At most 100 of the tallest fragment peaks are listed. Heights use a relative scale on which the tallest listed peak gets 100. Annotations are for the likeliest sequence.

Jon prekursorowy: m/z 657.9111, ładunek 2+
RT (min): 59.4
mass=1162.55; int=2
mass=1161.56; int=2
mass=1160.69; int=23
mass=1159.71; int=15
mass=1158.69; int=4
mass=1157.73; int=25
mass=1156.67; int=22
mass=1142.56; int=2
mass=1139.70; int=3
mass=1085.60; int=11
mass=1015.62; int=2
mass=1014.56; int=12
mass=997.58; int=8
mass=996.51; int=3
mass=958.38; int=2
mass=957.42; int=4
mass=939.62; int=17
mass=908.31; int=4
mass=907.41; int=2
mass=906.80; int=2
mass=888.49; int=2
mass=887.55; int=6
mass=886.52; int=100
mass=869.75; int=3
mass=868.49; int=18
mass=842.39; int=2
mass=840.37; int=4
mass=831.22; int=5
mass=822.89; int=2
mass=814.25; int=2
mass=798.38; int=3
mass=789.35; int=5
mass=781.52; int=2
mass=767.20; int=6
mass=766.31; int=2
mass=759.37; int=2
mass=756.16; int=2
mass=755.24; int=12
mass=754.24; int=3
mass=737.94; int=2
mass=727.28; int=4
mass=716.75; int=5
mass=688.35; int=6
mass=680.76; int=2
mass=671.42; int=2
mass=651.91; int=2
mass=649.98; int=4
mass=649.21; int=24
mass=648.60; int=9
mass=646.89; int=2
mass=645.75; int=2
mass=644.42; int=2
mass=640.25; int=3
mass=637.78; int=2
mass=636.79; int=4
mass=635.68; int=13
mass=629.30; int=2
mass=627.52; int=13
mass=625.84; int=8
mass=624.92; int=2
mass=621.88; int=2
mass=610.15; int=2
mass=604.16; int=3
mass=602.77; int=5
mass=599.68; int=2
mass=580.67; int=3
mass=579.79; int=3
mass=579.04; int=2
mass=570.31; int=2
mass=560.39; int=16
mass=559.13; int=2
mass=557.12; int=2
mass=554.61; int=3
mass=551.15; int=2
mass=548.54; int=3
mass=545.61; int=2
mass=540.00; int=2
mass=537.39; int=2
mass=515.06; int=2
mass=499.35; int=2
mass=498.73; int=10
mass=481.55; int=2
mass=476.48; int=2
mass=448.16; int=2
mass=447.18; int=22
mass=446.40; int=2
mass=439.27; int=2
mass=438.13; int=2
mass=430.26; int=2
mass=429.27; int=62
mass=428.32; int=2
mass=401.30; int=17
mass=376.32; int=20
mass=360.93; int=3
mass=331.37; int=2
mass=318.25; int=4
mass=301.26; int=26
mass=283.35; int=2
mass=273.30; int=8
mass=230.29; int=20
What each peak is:
- 376.32: y1
- 447.18: y2
- 560.39: y3
- 688.35: y4
- 789.35: y5
- 886.52: y6
- 1014.56: y7
- 301.26: b1
- 429.27: b2
- 627.52: b4
- 755.24: b5
- 868.49: b6
- 939.62: b7
- 996.51: y7-H2O
- 997.58: y7-NH3
- 273.30: a1
- 401.30: a2
- 649.21: p-H2O++
- 448.16: y2 isotope
- 756.16: b5 isotope
- 887.55: y6 isotope
- 1015.62: y7 isotope
Proposed sequence: (+229.16)-AQPTQLAK(+229.16) [near certain]
Modified residues: a TMT 6/10/11-plex tag on the N-terminus and a TMT 6/10/11-plex tag on K8; Elemental formula: C53[13C]8H105N13[15N]2O16; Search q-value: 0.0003; Protein: Transport protein particle (TRAPP) component (PAPYR_4871, A0ABQ8UJB8); Residues: 78-85; Residues the ladder does not order: none

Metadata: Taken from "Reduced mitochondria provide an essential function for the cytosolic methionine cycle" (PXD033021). The sample originates from Paratrimastix pyriformis. Conditions of this sample: material: cells; tmt channels: differential centrifugation subcellular fractions (LOPIT). The digest was prepared with trypsin. Instrument = Orbitrap Fusion; fragmentation = CID. Expect fragment mass errors of up to 0.5 m/z.